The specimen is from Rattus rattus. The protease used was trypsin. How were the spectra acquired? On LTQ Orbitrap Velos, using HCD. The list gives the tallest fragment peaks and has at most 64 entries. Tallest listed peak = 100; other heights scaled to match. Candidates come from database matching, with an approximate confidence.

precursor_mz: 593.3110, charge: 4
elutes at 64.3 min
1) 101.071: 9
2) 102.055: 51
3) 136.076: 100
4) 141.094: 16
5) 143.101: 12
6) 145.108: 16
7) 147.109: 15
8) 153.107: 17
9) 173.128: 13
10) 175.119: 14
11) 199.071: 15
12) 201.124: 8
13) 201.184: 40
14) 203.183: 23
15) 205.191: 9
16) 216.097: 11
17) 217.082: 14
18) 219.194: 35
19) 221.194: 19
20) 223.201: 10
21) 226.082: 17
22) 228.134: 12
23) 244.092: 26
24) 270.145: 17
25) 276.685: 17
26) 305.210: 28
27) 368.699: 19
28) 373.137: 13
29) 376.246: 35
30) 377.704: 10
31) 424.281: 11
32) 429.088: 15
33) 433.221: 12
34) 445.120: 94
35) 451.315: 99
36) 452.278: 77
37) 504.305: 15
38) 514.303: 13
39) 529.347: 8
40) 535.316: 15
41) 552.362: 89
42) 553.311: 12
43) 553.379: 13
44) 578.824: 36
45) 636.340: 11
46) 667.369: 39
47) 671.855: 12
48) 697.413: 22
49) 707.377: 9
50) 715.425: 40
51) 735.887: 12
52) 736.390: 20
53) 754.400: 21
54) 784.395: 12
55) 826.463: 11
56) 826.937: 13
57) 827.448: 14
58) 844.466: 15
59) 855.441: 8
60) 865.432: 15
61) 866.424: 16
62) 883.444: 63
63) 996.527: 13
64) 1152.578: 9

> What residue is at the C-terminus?
Lysine (K)

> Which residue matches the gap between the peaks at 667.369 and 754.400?
With a residue mass of 87.032, serine (S) matches the gap of 87.031.

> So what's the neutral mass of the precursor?
2369.215 Da, i.e. (m/z − 1.00728) × 4.

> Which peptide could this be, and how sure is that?
(+304.21)-FTNSELSSLNEEYTK(+304.21) (99%)

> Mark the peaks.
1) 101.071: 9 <n/a>
2) 102.055: 51 <immonium E>
3) 136.076: 100 <immonium Y>
4) 141.094: 16 <n/a>
5) 143.101: 12 <n/a>
6) 145.108: 16 <n/a>
7) 147.109: 15 <n/a>
8) 153.107: 17 <n/a>
9) 173.128: 13 <int LS-CO>
10) 175.119: 14 <n/a>
11) 199.071: 15 <int SE-H2O>
12) 201.124: 8 <int LS>
13) 201.184: 40 <n/a>
14) 203.183: 23 <n/a>
15) 205.191: 9 <n/a>
16) 216.097: 11 <int TN>
17) 217.082: 14 <int SE>
18) 219.194: 35 <n/a>
19) 221.194: 19 <n/a>
20) 223.201: 10 <n/a>
21) 226.082: 17 <int NE-H2O>
22) 228.134: 12 <int LN>
23) 244.092: 26 <int NE>
24) 270.145: 17 <n/a>
25) 276.685: 17 <y2 2+>
26) 305.210: 28 <whole tag>
27) 368.699: 19 <n/a>
28) 373.137: 13 <int NEE>
29) 376.246: 35 <n/a>
30) 377.704: 10 <n/a>
31) 424.281: 11 <a1>
32) 429.088: 15 <n/a>
33) 433.221: 12 <n/a>
34) 445.120: 94 <n/a>
35) 451.315: 99 <y1>
36) 452.278: 77 <b1>
37) 504.305: 15 <n/a>
38) 514.303: 13 <n/a>
39) 529.347: 8 <n/a>
40) 535.316: 15 <b2-H2O>
41) 552.362: 89 <y2>
42) 553.311: 12 <n/a>
43) 553.379: 13 <n/a>
44) 578.824: 36 <n/a>
45) 636.340: 11 <n/a>
46) 667.369: 39 <b3>
47) 671.855: 12 <n/a>
48) 697.413: 22 <y3-H2O>
49) 707.377: 9 <n/a>
50) 715.425: 40 <y3>
51) 735.887: 12 <y10-NH3 2+>
52) 736.390: 20 <b4-H2O>
53) 754.400: 21 <b4>
54) 784.395: 12 <n/a>
55) 826.463: 11 <y4-H2O>
56) 826.937: 13 <n/a>
57) 827.448: 14 <y4-NH3>
58) 844.466: 15 <y4>
59) 855.441: 8 <a5>
60) 865.432: 15 <b5-H2O>
61) 866.424: 16 <b5-H2O isotope>
62) 883.444: 63 <b5>
63) 996.527: 13 <b6>
64) 1152.578: 9 <b8-H2O>

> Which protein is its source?
DNA mismatch repair protein Msh2 (Msh2, P54275, Rattus norvegicus), residues 551 to 565.

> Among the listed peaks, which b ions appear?
b1, b3, b4, b5 and b6.

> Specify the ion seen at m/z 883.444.
The ion b5 accounts for m/z 883.444: the first 5 residues (FTNSE), charge 1+.

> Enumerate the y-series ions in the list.
y1, y2, y3 and y4.